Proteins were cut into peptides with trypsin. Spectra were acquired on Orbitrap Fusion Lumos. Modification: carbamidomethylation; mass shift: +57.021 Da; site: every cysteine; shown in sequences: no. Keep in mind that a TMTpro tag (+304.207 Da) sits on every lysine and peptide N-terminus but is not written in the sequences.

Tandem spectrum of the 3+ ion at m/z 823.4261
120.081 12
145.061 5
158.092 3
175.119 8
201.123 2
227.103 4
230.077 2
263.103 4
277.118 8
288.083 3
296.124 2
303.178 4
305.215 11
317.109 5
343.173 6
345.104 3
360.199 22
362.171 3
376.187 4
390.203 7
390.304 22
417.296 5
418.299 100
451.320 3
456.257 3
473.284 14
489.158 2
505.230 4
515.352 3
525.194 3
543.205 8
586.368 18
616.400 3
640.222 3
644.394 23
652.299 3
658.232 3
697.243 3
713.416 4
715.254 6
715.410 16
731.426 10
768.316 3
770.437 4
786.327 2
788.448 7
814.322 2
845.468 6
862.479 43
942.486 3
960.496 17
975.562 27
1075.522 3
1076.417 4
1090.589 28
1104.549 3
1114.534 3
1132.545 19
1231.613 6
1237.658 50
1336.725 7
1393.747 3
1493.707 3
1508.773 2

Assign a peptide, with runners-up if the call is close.
1) IPESGGDN[+0.9840]GVFDIFELIGGAR	secure, 99%

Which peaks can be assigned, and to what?
120.08 is imm. F, 145.06 is internal SG, 158.09 is y1-NH3, 175.12 is y1, 227.10 is internal PE, 230.08 is internal GGD, 263.10 is internal FD, 277.12 is internal FE, 288.08 is internal GDN[+0.9840], 303.18 is y3, 305.22 is cleaved tag, 317.11 is internal SGGD, 343.17 is y4-NH3, 345.10 is internal GGDN[+0.9840], 360.20 is y4, 362.17 is internal VFD, 376.19 is internal FDI, 390.20 is internal IFE, 390.30 is a1, 418.30 is b1, 456.26 is y5-NH3, 473.28 is y5, 505.23 is internal DIFE, 515.35 is b2, 543.21 is internal PESGGD, 586.37 is y6, 616.40 is a3, 644.39 is b3, 713.42 is b4-H2O, 715.41 is y7, 731.43 is b4, 770.44 is b5-H2O, 788.45 is b5, 845.47 is b6, 862.48 is y8, 942.49 is b7-H2O, 960.50 is b7, 975.56 is y9, 1075.52 is b8, 1090.59 is y10, 1104.55 is a9, 1114.53 is b9-H2O, 1132.55 is b9, 1231.61 is b10, 1237.66 is y11, 1336.73 is y12, 1393.75 is y13, 1493.71 is b12, 1508.77 is y14

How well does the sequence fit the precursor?
Taking 823.4258 as the calculated m/z, the error equals +0.4 ppm.

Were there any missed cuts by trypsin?
None were missed.